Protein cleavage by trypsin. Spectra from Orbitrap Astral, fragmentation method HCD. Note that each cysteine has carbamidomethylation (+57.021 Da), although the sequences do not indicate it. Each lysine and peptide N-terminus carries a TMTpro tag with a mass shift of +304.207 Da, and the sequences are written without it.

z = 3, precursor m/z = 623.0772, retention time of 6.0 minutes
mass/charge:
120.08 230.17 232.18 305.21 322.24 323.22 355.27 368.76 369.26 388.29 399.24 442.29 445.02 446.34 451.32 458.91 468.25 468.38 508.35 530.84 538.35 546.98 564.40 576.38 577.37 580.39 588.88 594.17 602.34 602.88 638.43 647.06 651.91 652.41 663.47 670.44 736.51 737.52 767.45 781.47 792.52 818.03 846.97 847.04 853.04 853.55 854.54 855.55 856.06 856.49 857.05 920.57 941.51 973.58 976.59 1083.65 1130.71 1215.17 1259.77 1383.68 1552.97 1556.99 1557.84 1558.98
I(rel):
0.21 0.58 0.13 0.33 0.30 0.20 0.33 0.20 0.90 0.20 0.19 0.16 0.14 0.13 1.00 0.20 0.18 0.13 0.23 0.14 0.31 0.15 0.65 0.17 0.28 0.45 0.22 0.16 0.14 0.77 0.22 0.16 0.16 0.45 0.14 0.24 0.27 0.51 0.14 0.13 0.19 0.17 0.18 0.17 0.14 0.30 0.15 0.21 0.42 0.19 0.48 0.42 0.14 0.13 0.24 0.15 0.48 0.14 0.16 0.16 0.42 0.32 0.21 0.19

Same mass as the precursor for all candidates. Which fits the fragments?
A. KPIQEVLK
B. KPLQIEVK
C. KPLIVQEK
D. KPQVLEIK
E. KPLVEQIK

Candidate A. Series b and y, matched ions: 11 for A, 7 for B, 5 for C, 6 for D and 7 for E.

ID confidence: secure, 99%
Peak assignments:
ion	m/z
y1	451.32
b1++	369.26
b5++	602.88
y2	564.40
b1	737.52
y7	1130.71
b6++	652.41
y5	920.57
cleaved tag	305.21
b4++	538.35
y4	792.52
PIQE internal	468.25
y3	663.47